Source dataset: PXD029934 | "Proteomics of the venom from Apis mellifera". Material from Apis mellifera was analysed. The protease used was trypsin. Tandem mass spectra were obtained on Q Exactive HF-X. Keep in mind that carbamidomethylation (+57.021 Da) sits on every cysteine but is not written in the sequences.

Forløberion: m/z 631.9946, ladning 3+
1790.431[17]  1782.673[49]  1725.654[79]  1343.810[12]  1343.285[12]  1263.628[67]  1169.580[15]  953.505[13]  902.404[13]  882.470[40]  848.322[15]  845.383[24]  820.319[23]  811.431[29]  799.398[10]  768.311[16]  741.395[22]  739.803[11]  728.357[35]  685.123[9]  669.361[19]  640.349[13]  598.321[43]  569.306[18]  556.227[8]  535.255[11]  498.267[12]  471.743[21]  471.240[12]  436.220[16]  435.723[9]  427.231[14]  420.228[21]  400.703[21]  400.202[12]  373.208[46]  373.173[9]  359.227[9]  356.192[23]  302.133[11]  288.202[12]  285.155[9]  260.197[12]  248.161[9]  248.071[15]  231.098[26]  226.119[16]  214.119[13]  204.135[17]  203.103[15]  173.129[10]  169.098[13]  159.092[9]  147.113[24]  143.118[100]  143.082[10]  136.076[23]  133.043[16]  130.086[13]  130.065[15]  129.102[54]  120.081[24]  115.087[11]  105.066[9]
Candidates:
  TEAAAAAAAAAAAAAAAPQPEK, 99%
PTMs: none
Chemical formula: C80H132N24O29
Calculated monoisotopic mass: 1892.9592 Da
Cleavages seen: 12 of 21
Order taken from the database: T1-E2, P18-Q19, P20-E21
Peak assignments:
1790.431[17][none]  1782.673[49][none]  1725.654[79][none]  1343.810[12][none]  1343.285[12][none]  1263.628[67][none]  1169.580[15][none]  953.505[13][y10]  902.404[13][none]  882.470[40][y9]  848.322[15][none]  845.383[24][none]  820.319[23][none]  811.431[29][y8]  799.398[10][b10]  768.311[16][none]  741.395[22][none]  739.803[11][none]  728.357[35][b9]  685.123[9][none]  669.361[19][y6]  640.349[13][none]  598.321[43][y5]  569.306[18][none]  556.227[8][none]  535.255[11][none]  498.267[12][none]  471.743[21][none]  471.240[12][none]  436.220[16][none]  435.723[9][none]  427.231[14][none]  420.228[21][none]  400.703[21][none]  400.202[12][none]  373.208[46][y3]  373.173[9][b4]  359.227[9][none]  356.192[23][none]  302.133[11][b3]  288.202[12][none]  285.155[9][int. AAAA]  260.197[12][none]  248.161[9][none]  248.071[15][none]  231.098[26][b2]  226.119[16][none]  214.119[13][int. AAA]  204.135[17][none]  203.103[15][a2]  173.129[10][none]  169.098[13][none]  159.092[9][none]  147.113[24][y1]  143.118[100][none]  143.082[10][none]  136.076[23][none]  133.043[16][none]  130.086[13][y1-NH3]  130.065[15][none]  129.102[54][y1-H2O]  120.081[24][none]  115.087[11][none]  105.066[9][none]